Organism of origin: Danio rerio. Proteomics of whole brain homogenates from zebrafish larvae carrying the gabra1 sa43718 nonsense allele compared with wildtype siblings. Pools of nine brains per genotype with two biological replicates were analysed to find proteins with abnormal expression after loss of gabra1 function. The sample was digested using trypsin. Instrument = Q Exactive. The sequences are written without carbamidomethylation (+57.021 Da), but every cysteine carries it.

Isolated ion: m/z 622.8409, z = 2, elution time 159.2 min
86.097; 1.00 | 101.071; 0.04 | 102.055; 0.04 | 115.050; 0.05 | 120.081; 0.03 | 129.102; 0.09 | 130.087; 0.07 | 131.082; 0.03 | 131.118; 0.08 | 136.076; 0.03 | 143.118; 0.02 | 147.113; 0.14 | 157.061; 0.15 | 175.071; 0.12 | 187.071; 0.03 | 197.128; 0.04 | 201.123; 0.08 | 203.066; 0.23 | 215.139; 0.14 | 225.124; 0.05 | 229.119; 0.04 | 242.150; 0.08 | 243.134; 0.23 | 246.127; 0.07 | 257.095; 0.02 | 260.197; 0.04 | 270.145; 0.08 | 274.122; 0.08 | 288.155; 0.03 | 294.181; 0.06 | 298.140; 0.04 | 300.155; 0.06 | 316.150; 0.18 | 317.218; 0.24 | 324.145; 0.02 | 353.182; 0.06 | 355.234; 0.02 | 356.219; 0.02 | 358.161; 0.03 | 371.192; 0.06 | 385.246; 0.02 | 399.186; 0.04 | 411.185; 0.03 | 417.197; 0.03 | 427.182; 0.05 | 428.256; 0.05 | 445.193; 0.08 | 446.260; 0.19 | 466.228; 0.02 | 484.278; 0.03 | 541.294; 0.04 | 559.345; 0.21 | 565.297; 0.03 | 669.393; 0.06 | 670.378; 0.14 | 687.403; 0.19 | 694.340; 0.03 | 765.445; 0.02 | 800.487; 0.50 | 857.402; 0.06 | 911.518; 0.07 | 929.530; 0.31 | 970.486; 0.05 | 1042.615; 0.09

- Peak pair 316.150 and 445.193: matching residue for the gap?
  The spacing comes out at 129.043. That corresponds to glutamate (E), residue mass 129.043.

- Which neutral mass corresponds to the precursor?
  1243.667 Da, obtained as 2 × (m/z − 1.00728).

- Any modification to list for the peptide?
  Negative.

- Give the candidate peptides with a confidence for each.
  SDLELQIEGLK
Estimated probability: 99%

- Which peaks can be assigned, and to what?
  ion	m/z
imm. L/I	86.10
y7+	800.49
y8+	929.53
y3+	317.22
int. LE	243.13
b2+	203.07
y5+	559.35
y4+	446.26
y6+	687.40
b3+	316.15
y1+	147.11
int. LE-CO	215.14
y6-NH3+	670.38
a2+	175.07
y9+	1042.62
y1-H2O+	129.10
int. LQ	242.15
int. DL-CO	201.12
b4+	445.19
y1-NH3+	130.09
y8-H2O+	911.52
y6-H2O+	669.39
int. ELQ	371.19
int. ELQ-H2O	353.18
int. IEG	300.16
int. LE-H2O	225.12
b4-H2O+	427.18
int. DL	229.12
imm. Q	101.07
b3-H2O+	298.14
y2+	260.20
imm. E	102.06
a4+	417.20
int. DLE	358.16
int. LELQ	484.28
int. EG	187.07
a3+	288.16
int. LEL	356.22
int. LQI	355.23

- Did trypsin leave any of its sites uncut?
  Missed sites: 0.

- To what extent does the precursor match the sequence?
  Expected m/z 622.8403; deviation +1.0 ppm.